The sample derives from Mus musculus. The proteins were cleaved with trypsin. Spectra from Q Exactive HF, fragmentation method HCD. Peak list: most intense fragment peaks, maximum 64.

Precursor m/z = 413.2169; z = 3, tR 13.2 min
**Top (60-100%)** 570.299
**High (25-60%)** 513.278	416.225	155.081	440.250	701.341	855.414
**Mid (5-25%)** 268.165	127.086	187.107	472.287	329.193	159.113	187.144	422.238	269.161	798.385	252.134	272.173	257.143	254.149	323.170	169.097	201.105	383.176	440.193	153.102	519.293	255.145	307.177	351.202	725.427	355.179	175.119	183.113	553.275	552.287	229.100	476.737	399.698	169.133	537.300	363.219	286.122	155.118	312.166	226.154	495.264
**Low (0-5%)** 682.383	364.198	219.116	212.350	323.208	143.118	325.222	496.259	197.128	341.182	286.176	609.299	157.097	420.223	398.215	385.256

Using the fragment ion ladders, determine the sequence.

At charge 3+, a precursor m/z of 413.2169 gives a neutral mass of 1236.629 Da.

y-ion series, C-terminus onward, starting at 19.018 (water plus a proton):
y1 175.119: +156.101 = R
y2 272.173: +97.054 = P
y3 329.193: +57.020 = G
y4 416.225: +87.032 = S
y5 513.278: +97.053 = P
y6 570.299: +57.021 = G
y7 701.341: +131.042 = M
y8 798.385: +97.044 = P
y9 855.414: +57.029 = G
End of the y ladder to MH+: 382.22 = an unresolved gap

From a start of one proton (1.007), the b ions read from the N-terminal end:
b2 187.107: +186.100 = possibly S + V
b3 286.176: +99.069 = V
b5 440.250: +154.074 = possibly G + P
b6 537.300: +97.050 = P

Joining the ladders at b 286.176 and y 855.414: 97.05 = P

Putting the steps together: [186.100]VPGPMGPSGPR. This is not a full sequence.

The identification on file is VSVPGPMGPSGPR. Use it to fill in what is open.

186.100 = VS (calculated 186.100)
Whole peptide: calculated 1236.628 Da, measured 1236.629.

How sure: 99%
Peak labels:
m/z 175.119: y1 +R
m/z 272.173: y2 +P
m/z 329.193: y3 +G
m/z 416.225: y4 +S
m/z 513.278: y5 +P
m/z 257.143: y5^2
m/z 570.299: y6 +G
m/z 701.341: y7 +M
m/z 798.385: y8 +P
m/z 399.698: y8^2
m/z 855.414: y9 +G
m/z 476.737: y10^2 +P
m/z 187.107: b2 +VS
m/z 286.176: b3 +V
m/z 440.250: b5 +PG
m/z 537.300: b6 +P
m/z 255.145: y2-NH3
m/z 312.166: y3-NH3
m/z 398.215: y4-H2O
m/z 495.264: y5-H2O
m/z 552.287: y6-H2O
m/z 553.275: y6-NH3
m/z 169.097: b2-H2O
m/z 268.165: b3-H2O
m/z 422.238: b5-H2O
m/z 519.293: b6-H2O
m/z 159.113: a2
m/z 127.086: internal PG-CO
m/z 155.081: internal PG
m/z 169.133: internal VP-CO
m/z 197.128: internal VP
m/z 201.105: internal PM-CO
m/z 229.100: internal PM
m/z 252.134: internal PGP
m/z 254.149: internal VPG
m/z 286.122: internal GPM
m/z 341.182: internal SVPG
m/z 351.202: internal VPGP
m/z 383.176: internal PGPM
m/z 440.193: internal PGPMG